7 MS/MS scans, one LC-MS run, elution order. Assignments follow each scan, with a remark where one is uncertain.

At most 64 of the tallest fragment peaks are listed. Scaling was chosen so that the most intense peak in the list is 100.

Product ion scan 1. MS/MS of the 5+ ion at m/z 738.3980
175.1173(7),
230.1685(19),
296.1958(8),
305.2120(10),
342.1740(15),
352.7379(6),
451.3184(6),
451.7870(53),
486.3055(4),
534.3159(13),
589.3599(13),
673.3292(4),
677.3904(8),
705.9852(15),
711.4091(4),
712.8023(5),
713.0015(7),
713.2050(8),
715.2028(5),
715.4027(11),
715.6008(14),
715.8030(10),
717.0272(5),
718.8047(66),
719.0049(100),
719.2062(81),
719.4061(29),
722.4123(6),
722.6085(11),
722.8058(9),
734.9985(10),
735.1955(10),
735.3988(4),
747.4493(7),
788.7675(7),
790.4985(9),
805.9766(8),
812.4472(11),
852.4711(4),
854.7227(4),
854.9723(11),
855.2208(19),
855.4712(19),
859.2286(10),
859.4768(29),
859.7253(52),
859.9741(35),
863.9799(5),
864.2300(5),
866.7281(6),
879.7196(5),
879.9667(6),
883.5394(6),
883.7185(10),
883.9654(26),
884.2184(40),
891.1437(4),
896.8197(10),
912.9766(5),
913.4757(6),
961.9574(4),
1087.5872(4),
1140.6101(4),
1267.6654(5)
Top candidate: (tmtpro)-K(tmtpro)FSGFSAK(tmtpro)PNNSGEAPSS(ph)PTPK(tmtpro)R (0.65); or (tmtpro)-K(tmtpro)FSGFSAK(tmtpro)PNNSGEAPS(ph)SPTPK(tmtpro)R (0.15); or (tmtpro)-K(tmtpro)FSGFSAK(tmtpro)PNNS(ph)GEAPSSPTPK(tmtpro)R (0.05)
Assigned peaks, assuming the first: [(175.1173, "y1"), (305.2120, "intact tag"), (352.7379, "y3++"), (451.7870, "y5++"), (486.3055, "b3++"), (589.3599, "b8+++"), (718.8047, "parent-H3PO4^5"), (719.0049, "parent-H3PO4^5 isotope"), (719.2062, "parent-H3PO4^5 2nd isotope"), (719.4061, "parent-H3PO4^5 3rd isotope"), (734.9985, "parent-NH3^5"), (735.1955, "parent-NH3^5 isotope"), (735.3988, "parent-NH3^5 2nd isotope"), (788.7675, "b14+++"), (812.4472, "b15+++"), (883.5394, "b8++"), (912.9766, "y15-H3PO4++"), (913.4757, "y15-H3PO4++ isotope"), (961.9574, "y15++")]

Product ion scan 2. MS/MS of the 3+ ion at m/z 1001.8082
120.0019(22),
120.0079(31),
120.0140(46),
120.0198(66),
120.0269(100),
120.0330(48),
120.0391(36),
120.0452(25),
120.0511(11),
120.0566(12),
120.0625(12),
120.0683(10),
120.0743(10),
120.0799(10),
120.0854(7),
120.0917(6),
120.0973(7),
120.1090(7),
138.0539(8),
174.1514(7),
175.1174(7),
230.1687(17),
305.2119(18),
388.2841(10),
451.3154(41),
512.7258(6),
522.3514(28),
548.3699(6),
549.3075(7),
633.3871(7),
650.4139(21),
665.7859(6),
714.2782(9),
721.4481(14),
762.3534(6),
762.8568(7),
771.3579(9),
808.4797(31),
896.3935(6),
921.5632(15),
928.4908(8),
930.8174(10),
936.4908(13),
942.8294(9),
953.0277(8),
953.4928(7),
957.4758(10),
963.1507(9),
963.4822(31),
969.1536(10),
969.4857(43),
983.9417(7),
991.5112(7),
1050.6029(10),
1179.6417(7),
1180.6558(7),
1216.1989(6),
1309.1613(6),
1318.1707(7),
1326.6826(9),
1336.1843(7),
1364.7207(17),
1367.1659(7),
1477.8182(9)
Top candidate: (tmtpro)-GSRSNSS(ph)S(ph)EAVLGQEELSAQAK(tmtpro) (0.15); or (tmtpro)-GSRSNS(ph)S(ph)SEAVLGQEELSAQAK(tmtpro) (0.15); or (tmtpro)-GSRSNS(ph)SS(ph)EAVLGQEELSAQAK(tmtpro) (0.15); or (tmtpro)-GS(ph)RSNSSS(ph)EAVLGQEELSAQAK(tmtpro) (0.10)
Assigned peaks, assuming the first: [(305.2119, "intact tag"), (451.3154, "y1"), (522.3514, "y2"), (633.3871, "y3-NH3"), (650.4139, "y3"), (714.2782, "b10++"), (721.4481, "y4"), (771.3579, "b12-H3PO4++"), (808.4797, "y5"), (921.5632, "y6"), (963.4822, "y15-H2O++"), (969.1536, "parent-H3PO4+++"), (1050.6029, "y7"), (1179.6417, "y8"), (1364.7207, "y10"), (1477.8182, "y11")]

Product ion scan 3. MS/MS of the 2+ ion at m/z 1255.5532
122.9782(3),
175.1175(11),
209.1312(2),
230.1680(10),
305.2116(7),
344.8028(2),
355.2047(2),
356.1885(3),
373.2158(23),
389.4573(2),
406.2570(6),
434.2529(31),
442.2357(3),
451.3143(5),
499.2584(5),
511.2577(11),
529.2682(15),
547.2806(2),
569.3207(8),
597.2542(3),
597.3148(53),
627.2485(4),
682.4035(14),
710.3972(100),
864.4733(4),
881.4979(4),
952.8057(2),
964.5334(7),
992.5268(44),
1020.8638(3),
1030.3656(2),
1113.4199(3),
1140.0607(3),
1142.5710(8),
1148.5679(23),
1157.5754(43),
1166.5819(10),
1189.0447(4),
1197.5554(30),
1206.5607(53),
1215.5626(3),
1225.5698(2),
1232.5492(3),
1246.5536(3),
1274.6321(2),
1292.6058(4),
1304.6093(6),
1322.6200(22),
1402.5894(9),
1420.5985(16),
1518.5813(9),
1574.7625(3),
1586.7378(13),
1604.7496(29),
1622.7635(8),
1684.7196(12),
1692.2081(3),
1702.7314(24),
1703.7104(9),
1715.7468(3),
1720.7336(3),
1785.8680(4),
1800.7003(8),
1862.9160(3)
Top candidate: (tmtpro)-EYIPGQPPLS(ph)QSSDSS(ph)PTR (0.35); or (tmtpro)-EYIPGQPPLSQS(ph)SDSS(ph)PTR (0.30); or (tmtpro)-EYIPGQPPLSQSS(ph)DSS(ph)PTR (0.25)
Assigned peaks, assuming the first: [(175.1175, "y1"), (305.2116, "intact tag"), (355.2047, "y3-H2O"), (356.1885, "y3-NH3"), (373.2158, "y3"), (406.2570, "a1"), (434.2529, "b1"), (442.2357, "y4-H3PO4"), (529.2682, "y5-H3PO4"), (569.3207, "a2"), (597.3148, "b2"), (627.2485, "y5"), (682.4035, "a3"), (710.3972, "b3"), (864.4733, "b5"), (964.5334, "a6"), (992.5268, "b6"), (1113.4199, "y10-H3PO4"), (1206.5607, "parent-H3PO4++"), (1246.5536, "parent-H2O++"), (1420.5985, "y13-H3PO4"), (1518.5813, "y13"), (1702.7314, "y16-H3PO4"), (1785.8680, "b14-H3PO4"), (1800.7003, "y16")]

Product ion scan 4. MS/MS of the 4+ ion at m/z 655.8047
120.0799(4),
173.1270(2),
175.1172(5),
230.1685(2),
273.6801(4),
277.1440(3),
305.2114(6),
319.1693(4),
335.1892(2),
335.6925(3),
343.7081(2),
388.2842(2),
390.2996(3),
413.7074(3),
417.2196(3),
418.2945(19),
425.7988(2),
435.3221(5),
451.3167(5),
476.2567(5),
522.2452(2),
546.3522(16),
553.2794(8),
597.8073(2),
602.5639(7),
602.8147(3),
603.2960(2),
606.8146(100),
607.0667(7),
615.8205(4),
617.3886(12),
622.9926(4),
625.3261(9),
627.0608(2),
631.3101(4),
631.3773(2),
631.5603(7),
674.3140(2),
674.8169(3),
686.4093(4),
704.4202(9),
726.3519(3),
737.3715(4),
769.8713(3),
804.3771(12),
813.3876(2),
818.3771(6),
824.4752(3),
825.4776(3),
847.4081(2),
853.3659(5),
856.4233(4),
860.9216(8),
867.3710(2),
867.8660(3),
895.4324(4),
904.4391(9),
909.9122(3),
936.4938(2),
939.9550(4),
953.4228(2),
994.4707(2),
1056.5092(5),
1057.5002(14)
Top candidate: (tmtpro)-LQASLS(ph)SSDVRFPQS(ph)PHSGR (0.80); or (tmtpro)-LQASLSS(ph)SDVRFPQS(ph)PHSGR (0.15)
Assigned peaks, assuming the first: [(120.0799, "immonium F"), (175.1172, "y1"), (277.1440, "y5++"), (305.2114, "intact tag"), (319.1693, "y3"), (390.2996, "a1"), (418.2945, "b1"), (546.3522, "b2"), (553.2794, "y5"), (617.3886, "b3"), (625.3261, "y11-H3PO4++"), (631.3101, "parent-H3PO4++++"), (631.5603, "parent-H3PO4++++ isotope"), (674.3140, "y11++"), (674.8169, "y11++ isotope"), (686.4093, "b4-H2O"), (704.4202, "b4"), (726.3519, "y13-H3PO4++"), (769.8713, "y14-H3PO4++"), (847.4081, "y8-H3PO4"), (853.3659, "y15-H3PO4++"), (909.9122, "y16-H3PO4++"), (953.4228, "y17-H3PO4++"), (994.4707, "y9-H3PO4")]

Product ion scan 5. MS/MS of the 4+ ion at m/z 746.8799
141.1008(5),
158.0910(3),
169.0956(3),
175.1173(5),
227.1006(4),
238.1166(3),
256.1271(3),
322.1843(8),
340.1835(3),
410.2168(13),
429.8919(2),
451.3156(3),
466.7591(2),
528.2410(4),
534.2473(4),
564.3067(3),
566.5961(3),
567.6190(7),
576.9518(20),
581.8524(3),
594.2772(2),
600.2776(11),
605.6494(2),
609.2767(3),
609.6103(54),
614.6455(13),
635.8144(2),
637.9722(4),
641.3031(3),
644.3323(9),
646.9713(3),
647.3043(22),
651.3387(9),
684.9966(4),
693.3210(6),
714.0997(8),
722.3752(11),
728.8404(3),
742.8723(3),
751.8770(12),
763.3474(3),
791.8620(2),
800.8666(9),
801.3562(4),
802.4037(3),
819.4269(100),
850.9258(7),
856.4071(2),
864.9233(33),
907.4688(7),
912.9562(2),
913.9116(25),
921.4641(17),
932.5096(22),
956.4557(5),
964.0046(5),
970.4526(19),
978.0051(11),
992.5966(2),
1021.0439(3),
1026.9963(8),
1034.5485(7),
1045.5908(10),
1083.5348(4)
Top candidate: (tmtpro)-RQES(ph)RTQDASGPELILPASIEFR (0.70); or (tmtpro)-RQESRT(ph)QDASGPELILPASIEFR (0.30)
Assigned peaks, assuming the first: [(141.1008, "int(PA-CO)"), (158.0910, "y1-NH3"), (169.0956, "int(PA)"), (175.1173, "y1"), (227.1006, "int(PE)"), (238.1166, "int(PAS-H2O)"), (256.1271, "int(PAS)"), (322.1843, "y2"), (340.1835, "int(PEL)"), (410.2168, "y7++"), (466.7591, "y8++"), (534.2473, "b11+++"), (564.3067, "y4"), (566.5961, "b12+++"), (609.6103, "b13+++"), (635.8144, "b7++"), (644.3323, "b8-H3PO4++"), (647.3043, "b14+++"), (651.3387, "y5"), (684.9966, "b15+++"), (693.3210, "b8++"), (722.3752, "y6"), (728.8404, "b9++"), (751.8770, "b11-H3PO4++"), (763.3474, "b10-H2O++"), (791.8620, "b11-H2O++"), (800.8666, "b11++"), (802.4037, "y7-NH3"), (819.4269, "y7"), (864.9233, "b13-H3PO4++"), (913.9116, "b13++"), (921.4641, "b14-H3PO4++"), (932.5096, "y8"), (970.4526, "b14++"), (978.0051, "b15-H3PO4++"), (1026.9963, "b15++"), (1034.5485, "b16-H3PO4++"), (1045.5908, "y9"), (1083.5348, "b16++")]

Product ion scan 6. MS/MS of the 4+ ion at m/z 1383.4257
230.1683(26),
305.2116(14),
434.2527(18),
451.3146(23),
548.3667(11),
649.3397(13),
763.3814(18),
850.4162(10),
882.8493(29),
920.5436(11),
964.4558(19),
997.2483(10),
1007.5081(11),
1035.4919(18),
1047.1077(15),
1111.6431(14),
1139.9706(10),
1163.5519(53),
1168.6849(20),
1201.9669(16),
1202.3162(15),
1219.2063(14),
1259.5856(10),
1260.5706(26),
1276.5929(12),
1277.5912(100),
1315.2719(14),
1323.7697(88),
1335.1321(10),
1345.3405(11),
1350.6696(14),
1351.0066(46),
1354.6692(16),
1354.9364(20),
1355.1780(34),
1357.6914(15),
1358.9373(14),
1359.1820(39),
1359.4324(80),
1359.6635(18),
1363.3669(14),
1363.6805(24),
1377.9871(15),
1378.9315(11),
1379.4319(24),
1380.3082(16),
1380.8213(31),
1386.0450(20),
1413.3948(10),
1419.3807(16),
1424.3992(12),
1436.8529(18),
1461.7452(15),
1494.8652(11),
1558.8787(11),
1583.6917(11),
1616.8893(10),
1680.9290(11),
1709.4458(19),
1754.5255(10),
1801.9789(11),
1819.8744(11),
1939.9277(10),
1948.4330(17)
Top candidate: (tmtpro)-ETNNSNAQNPS(ph)EEEGEGQDEDILPLTLEEK(tmtpro)ENK(tmtpro)EYLK(tmtpro) (0.90)
Assigned peaks: [(305.2116, "intact tag"), (434.2527, "b1"), (451.3146, "y1"), (649.3397, "b3"), (763.3814, "b4"), (850.4162, "b5"), (882.8493, "y14+++"), (920.5436, "y15+++"), (964.4558, "b6"), (1035.4919, "b7"), (1047.1077, "y9++"), (1111.6431, "y10++"), (1163.5519, "b8"), (1259.5856, "b9-H2O"), (1260.5706, "b9-NH3"), (1277.5912, "b9"), (1323.7697, "y14++"), (1358.9373, "parent-H3PO4++++"), (1359.1820, "parent-H3PO4++++ isotope"), (1359.4324, "parent-H3PO4++++ 2nd isotope"), (1378.9315, "parent-H2O++++"), (1380.3082, "y15++"), (1380.8213, "y15++ isotope"), (1436.8529, "y16++"), (1558.8787, "y18++"), (1801.9789, "y23++")]

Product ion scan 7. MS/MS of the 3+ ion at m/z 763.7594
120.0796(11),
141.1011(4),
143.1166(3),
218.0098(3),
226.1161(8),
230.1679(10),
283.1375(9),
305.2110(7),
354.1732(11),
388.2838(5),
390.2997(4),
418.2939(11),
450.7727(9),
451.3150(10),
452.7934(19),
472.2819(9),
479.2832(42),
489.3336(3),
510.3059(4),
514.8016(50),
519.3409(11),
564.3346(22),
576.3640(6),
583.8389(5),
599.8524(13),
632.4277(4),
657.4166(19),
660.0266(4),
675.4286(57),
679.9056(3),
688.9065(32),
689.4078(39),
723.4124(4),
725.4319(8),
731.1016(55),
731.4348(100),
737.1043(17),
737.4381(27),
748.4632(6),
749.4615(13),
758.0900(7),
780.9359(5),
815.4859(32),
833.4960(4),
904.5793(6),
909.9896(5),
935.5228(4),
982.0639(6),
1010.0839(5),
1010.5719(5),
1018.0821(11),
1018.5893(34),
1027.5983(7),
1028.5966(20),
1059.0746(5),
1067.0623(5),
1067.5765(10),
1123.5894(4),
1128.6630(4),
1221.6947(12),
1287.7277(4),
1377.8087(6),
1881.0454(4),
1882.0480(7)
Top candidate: (tmtpro)-LTLNS(ph)PIFDK(tmtpro)PLSR (0.99)
Assigned peaks: [(120.0796, "immonium F"), (305.2110, "intact tag"), (390.2997, "a1"), (418.2939, "b1"), (452.7934, "y5++"), (472.2819, "y4"), (510.3059, "y6++"), (519.3409, "b2"), (583.8389, "y7++"), (632.4277, "b3"), (679.9056, "y9-H2O++"), (688.9065, "y9++"), (689.4078, "y9++ isotope"), (723.4124, "y10-H3PO4++"), (731.1016, "parent-H3PO4+++"), (731.4348, "parent-H3PO4+++ isotope"), (758.0900, "parent-NH3+++"), (815.4859, "b5-H3PO4"), (904.5793, "y5"), (1123.5894, "b7")]

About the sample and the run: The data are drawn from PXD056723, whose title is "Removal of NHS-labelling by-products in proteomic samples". Organisms in this study: Homo sapiens and Bos taurus. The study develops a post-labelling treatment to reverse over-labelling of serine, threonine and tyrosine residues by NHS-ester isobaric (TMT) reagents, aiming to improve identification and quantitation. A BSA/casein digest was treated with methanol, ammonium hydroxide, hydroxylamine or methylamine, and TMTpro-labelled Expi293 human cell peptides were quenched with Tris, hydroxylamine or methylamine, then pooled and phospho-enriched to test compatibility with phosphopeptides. Sample conditions: strain: Expi293; material: cell line tryptic peptides; treatment: pooled quench conditions; extract: phosphopeptide enriched (Zr IMAC); pooled channels: Tris, hydroxylamine, methylamine quench. Protein cleavage by trypsin. Acquired on Orbitrap Ascend with HCD.